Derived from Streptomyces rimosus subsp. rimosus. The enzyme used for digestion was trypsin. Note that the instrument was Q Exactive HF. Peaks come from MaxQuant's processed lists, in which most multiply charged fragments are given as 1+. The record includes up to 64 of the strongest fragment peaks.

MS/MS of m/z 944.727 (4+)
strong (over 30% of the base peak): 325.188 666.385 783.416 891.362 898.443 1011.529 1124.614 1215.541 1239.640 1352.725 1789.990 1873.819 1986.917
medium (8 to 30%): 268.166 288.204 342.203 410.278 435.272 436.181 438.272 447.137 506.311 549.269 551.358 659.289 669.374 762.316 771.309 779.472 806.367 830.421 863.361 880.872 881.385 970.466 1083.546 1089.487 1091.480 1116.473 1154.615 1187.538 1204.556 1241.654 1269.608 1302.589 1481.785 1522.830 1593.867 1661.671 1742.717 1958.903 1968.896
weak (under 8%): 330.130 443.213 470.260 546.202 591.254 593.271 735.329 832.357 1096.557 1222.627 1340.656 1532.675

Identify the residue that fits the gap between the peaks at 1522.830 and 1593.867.
Peak-to-peak difference 71.037; matches alanine (A), residue mass 71.037.

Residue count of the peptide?
Length: 34 residues.

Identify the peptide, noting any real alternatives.
GRDDFGNEPQVSEDDVLIPVAGILDILDNYAFIR
Est. probability: 99%

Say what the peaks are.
{"268.166": "int PVA", "288.204": "y2", "325.188": "int PQV", "330.130": "int DDV", "342.203": "int ILD", "435.272": "y3", "438.272": "int PVAGI", "443.213": "int DDVL", "447.137": "int SEDD", "506.311": "y4", "551.358": "int PVAGIL", "591.254": "b5", "669.374": "y5", "762.316": "b7", "783.416": "y6", "863.361": "a8", "880.872": "b16^2", "891.362": "b8", "898.443": "y7", "1011.529": "y8", "1116.473": "b10", "1124.614": "y9", "1215.541": "b11", "1239.640": "y10", "1352.725": "y11", "1522.830": "y13", "1593.867": "y14", "1661.671": "b15", "1742.717": "b16-H2O", "1789.990": "y16", "1873.819": "b17", "1958.903": "a18", "1968.896": "b18-H2O", "1986.917": "b18"}

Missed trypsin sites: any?
Missed after R2; count 1.

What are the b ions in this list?
b5, b7, b8, b10, b11, b15, b16, b17 and b18.